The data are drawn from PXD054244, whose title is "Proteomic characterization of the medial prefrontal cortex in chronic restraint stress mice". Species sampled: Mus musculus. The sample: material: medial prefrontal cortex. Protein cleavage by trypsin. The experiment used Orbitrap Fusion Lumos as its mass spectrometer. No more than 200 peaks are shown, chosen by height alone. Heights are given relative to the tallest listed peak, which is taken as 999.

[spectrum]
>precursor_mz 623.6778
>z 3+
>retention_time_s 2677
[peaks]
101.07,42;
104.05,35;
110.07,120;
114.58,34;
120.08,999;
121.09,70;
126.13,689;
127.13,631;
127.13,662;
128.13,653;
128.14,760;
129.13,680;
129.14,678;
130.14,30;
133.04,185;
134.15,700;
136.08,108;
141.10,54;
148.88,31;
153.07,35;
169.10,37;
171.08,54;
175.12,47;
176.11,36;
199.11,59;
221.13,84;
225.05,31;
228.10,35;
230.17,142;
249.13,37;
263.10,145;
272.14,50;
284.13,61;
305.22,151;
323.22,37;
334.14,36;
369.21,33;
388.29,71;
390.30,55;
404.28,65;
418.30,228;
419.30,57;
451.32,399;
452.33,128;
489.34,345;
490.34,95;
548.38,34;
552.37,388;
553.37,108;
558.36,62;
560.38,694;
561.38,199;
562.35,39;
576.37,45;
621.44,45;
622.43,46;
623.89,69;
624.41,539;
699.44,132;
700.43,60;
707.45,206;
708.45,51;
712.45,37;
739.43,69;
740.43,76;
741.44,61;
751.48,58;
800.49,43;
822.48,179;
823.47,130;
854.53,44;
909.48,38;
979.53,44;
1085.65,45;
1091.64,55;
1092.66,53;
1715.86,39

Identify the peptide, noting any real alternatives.
[TMTpro]-IAAFDSC[Carbamidomethyl]TFTK[TMTpro] - very strong

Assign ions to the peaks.
120.08 (F immonium), 121.09 (F immonium iso1), 126.13 (reporter ion), 127.13 (reporter ion), 127.13 (reporter ion), 128.13 (reporter ion), 128.14 (reporter ion), 129.13 (reporter ion), 129.14 (reporter ion), 130.14 (reporter ion), 133.04 (C(cam) immonium), 134.15 (reporter ion), 263.10 (int FD), 305.22 (whole tag), 334.14 (int AFD), 390.30 (a1), 418.30 (b1), 419.30 (b1 iso1), 451.32 (y1), 452.33 (y1 iso1), 489.34 (b2), 490.34 (b2 iso1), 552.37 (y2), 553.37 (y2 iso1), 560.38 (b3), 561.38 (b3 iso1), 699.44 (y3), 707.45 (b4), 708.45 (b4 iso1), 800.49 (y4), 822.48 (b5), 823.47 (b5 iso1)

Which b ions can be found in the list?
b1, b2, b3, b4 and b5.